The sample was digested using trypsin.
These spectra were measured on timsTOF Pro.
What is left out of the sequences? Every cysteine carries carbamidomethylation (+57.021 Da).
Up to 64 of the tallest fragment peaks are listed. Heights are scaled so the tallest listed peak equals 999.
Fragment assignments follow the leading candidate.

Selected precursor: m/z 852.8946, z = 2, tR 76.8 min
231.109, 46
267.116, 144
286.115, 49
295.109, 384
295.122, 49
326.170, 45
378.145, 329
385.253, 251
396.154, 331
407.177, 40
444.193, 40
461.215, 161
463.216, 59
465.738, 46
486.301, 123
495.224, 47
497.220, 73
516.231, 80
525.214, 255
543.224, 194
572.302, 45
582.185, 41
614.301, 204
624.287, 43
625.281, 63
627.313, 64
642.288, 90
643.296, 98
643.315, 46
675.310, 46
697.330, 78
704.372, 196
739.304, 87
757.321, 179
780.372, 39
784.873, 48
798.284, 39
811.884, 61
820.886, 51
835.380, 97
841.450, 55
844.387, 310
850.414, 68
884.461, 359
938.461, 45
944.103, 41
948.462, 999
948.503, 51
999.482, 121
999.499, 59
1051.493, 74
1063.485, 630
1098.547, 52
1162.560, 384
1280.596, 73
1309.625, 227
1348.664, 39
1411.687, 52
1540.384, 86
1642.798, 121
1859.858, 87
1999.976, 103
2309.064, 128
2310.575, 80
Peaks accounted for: 948.462 -> y_8, 1063.485 -> y_9, 1162.560 -> y_10, 295.109 -> b_2, 884.461 -> y_8-CH4SO, 396.154 -> b_3, 378.145 -> b_3-H2O, 844.387 -> p-NH3++, 525.214 -> b_4-H2O, 385.253 -> y_3, 1309.625 -> y_11, 614.301 -> a_5, 704.372 -> y_6, 543.224 -> b_4, 757.321 -> b_6, 267.116 -> a_2, 486.301 -> y_4, 999.482 -> y_9-CH4SO, 642.288 -> b_5, 739.304 -> b_6-H2O, 697.330 -> y_12-NH3++, 463.216 -> int. TFVD, 820.886 -> p-CH4SO++, 465.738 -> y_8-H2O++, 624.287 -> b_5-H2O
Best hit: M(ox)FTFVDPM(ox)SMTPLR
P(correct): 98%
Mods: oxidation on M1 and oxidation on M8 | Monoisotopic mass: 1703.7721 Da | Mass error: +1.5 ppm | Intensity explained: 71% | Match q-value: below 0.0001 | Observed mass: 1703.775 Da